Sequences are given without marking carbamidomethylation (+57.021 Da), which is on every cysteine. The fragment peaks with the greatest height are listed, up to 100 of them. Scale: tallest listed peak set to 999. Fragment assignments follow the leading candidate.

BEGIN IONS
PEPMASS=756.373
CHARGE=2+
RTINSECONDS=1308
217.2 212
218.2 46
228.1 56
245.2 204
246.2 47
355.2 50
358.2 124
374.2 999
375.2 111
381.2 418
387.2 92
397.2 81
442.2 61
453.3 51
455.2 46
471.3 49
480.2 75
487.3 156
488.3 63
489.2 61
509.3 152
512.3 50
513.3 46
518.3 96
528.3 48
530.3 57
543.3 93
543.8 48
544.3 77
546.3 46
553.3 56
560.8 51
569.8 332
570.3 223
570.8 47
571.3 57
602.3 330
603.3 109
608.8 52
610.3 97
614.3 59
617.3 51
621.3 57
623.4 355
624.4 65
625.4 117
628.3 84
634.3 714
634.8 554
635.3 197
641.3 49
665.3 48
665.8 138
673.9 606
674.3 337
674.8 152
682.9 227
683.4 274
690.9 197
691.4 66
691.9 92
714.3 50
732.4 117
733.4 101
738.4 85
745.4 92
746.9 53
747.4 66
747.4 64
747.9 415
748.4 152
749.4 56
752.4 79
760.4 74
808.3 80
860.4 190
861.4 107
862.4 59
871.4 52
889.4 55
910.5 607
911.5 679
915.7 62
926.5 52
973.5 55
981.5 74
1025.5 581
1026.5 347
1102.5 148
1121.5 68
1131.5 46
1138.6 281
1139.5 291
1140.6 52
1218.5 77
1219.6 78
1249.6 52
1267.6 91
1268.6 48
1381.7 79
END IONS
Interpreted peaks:
  381.2 y_3
  509.3 y_4
  623.4 y_5
  752.4 y_6
  910.5 y_8
  1025.5 y_9
  1138.6 y_10
  569.8 y_10(2+)
  1267.6 y_11
  634.3 y_11(2+)
  690.9 y_12(2+)
  245.2 b_2
  374.2 b_3
  487.3 b_4
  602.3 b_5
  760.4 b_7
  889.4 b_8
  1131.5 b_10
  1218.5 b_11
  673.9 b_12(2+)
  1121.5 y_10-NH3
  1249.6 y_11-H2O
  625.4 y_11-H2O(2+)
  641.3 b_6-H2O
  871.4 b_8-H2O
  217.2 a_2
  732.4 a_7
  747.4 precursor-H2O(2+)
  375.2 b_3 M+1
  488.3 b_4 M+1
  603.3 b_5 M+1
  624.4 y_5 M+1
  1026.5 y_9 M+1
  1268.6 y_11 M+1
Proposed peptide: MLELDGTENKSKF (prob. 0.50); alternatively MIELDGTENKSKF (prob. 0.50)
Leucine and isoleucine cannot be told apart here.
Precursor neutral mass: 1510.731 Da

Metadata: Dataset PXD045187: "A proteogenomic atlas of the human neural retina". Sample organism: Homo sapiens. Recorded for this sample: material: neural retina; clinical group: healthy (no visual impairment). Protease used: chymotrypsin. Analysis was carried out on timsTOF Pro 2. The fragment scans are low resolution (about ±0.5 m/z).